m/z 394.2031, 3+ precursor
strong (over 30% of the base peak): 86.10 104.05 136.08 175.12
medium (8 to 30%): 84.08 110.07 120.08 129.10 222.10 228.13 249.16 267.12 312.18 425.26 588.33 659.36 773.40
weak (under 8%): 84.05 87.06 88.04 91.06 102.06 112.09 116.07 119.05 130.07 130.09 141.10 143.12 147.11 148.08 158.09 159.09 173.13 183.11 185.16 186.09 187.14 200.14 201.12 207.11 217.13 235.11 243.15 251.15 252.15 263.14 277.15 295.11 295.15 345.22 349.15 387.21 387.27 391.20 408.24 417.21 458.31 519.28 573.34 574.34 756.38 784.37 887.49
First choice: MYLNAYLHR
How sure: 0.99
PTMs: none
Elemental formula: C54H81N15O13S
Calculated mass: 1179.5859 Da
Share of listed intensity explained: 75%
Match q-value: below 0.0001
Source protein: HEAT repeat domain-containing protein (MXAN_7309, Q1CW01)
Species: Myxococcus xanthus
Observed mass: 1179.587 Da
Order taken from the database: M1-Y2
Peak annotations: 175.12: y1, 312.18: y2, 425.26: y3, 588.33: y4, 659.36: y5, 773.40: y6, 387.21: y6++, 295.11: b2, 158.09: y1-NH3, 295.15: y2-NH3, 408.24: y3-NH3, 756.38: y6-NH3, 267.12: a2, 186.09: internal-NA, 200.14: internal-LN-CO, 207.11: internal-AY-CO, 228.13: internal-LN, 235.11: internal-AY, 249.16: internal-YL-CO, 251.15: internal-LH, 277.15: internal-YL, 349.15: internal-NAY, 391.20: internal-YLN, 86.10: imm. L/I, 87.06: imm. N, 104.05: imm. M, 110.07: imm. H, 112.09: imm. R-NH3, 136.08: imm. Y

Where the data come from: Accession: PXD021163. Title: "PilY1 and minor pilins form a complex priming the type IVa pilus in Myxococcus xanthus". Source organism: Myxococcus xanthus DK 1622. Recorded for this sample: strain: DK1622 derivative. Cleaved with trypsin. Note that the instrument was Q Exactive.